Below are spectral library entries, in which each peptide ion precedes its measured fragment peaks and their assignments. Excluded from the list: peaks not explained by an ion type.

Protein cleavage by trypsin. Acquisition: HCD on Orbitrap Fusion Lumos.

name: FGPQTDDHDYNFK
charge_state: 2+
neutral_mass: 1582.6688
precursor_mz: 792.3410
mz: [101.071, 110.072, 120.081, 129.103, 130.087, 136.076, 147.113, 283.142, 294.183, 408.227, 571.292, 633.264, 681.296, 681.795, 686.320, 690.302, 718.813, 783.840, 823.380, 938.407, 1053.437, 1054.439, 1154.485]
intensity: [145, 304, 408, 999, 222, 415, 501, 177, 316, 156, 236, 169, 123, 123, 135, 642, 433, 120, 219, 151, 147, 150, 418]
ion: ["Q immonium", "H immonium", "F immonium", "y1-H2O", "y1-NH3", "Y immonium", "y1", "internal-GPQ", "y2", "y3", "y4", "y10-NH3++", "y11-H2O++", "y11-NH3++", "y5", "y11++", "y12++", "precursor-NH3++", "y6", "y7", "y8", "y8 isotope", "y9"]
Confidence in the match: 0.99

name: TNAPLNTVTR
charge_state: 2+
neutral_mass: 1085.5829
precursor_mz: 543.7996
mz: [86.097, 175.120, 199.072, 216.099, 287.137, 375.237, 400.737, 436.256, 590.329, 703.411, 800.466, 871.504]
intensity: [999, 259, 99, 894, 291, 89, 356, 163, 210, 228, 803, 232]
ion: ["L/I immonium", "y1", "b2-NH3", "b2", "b3", "y3", "y7++", "y8++", "y5", "y6", "y7", "y8"]
Confidence in the match: 0.99

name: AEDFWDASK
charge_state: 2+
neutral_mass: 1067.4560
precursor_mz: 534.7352
mz: [84.045, 84.081, 102.055, 120.081, 129.103, 130.087, 147.113, 159.092, 173.093, 201.088, 316.115, 420.211, 606.291, 868.386]
intensity: [302, 337, 333, 999, 667, 198, 372, 280, 564, 337, 108, 111, 152, 281]
ion: ["E-H2O immonium", "K-NH3 immonium", "E immonium", "F immonium", "y1-H2O", "y1-NH3", "y1", "W immonium", "a2", "b2", "b3", "y4", "y5", "y7"]
Confidence in the match: 0.99